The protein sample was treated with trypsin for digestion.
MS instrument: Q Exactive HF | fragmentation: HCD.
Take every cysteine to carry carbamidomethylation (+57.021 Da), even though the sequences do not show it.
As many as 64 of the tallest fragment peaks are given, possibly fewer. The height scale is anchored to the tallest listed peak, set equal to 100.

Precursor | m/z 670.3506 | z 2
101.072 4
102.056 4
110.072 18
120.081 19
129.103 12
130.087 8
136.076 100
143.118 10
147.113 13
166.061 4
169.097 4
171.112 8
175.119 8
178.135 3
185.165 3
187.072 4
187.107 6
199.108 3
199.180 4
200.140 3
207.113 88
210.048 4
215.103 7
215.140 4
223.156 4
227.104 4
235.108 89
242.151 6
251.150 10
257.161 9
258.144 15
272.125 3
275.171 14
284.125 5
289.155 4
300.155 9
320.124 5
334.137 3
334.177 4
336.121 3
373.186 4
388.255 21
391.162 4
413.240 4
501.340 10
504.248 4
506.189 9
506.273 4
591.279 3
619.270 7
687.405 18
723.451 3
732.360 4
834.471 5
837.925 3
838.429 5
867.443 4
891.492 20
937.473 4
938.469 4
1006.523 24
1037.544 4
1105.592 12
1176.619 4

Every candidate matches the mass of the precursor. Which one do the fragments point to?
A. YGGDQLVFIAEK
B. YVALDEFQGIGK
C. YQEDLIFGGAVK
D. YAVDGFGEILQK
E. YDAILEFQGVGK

D, which is YAVDGFGEILQK. Count of matched b and y ions: 2 for A, 4 for B, 2 for C, 12 for D and 2 for E.

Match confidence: confident, 99%
Peak annotations: 147.113: y1, 275.171: y2, 388.255: y3, 501.340: y4, 687.405: y6, 834.471: y7, 891.492: y8, 1006.523: y9, 1105.592: y10, 1176.619: y11, 235.108: b2, 334.177: b3, 129.103: y1-H2O, 130.087: y1-NH3, 257.161: y2-H2O, 258.144: y2-NH3, 207.113: a2, 143.118: internal AV-CO, 171.112: internal AV, 187.072: internal GE, 187.107: internal VD-CO, 215.103: internal VD, 242.151: internal LQ, 272.125: internal VDG, 300.155: internal GEI, 320.124: internal DGF, 334.137: internal FGE, 391.162: internal GFGE, 413.240: internal GEIL, 101.072: imm. Q, 102.056: imm. E, 120.081: imm. F, 136.076: imm. Y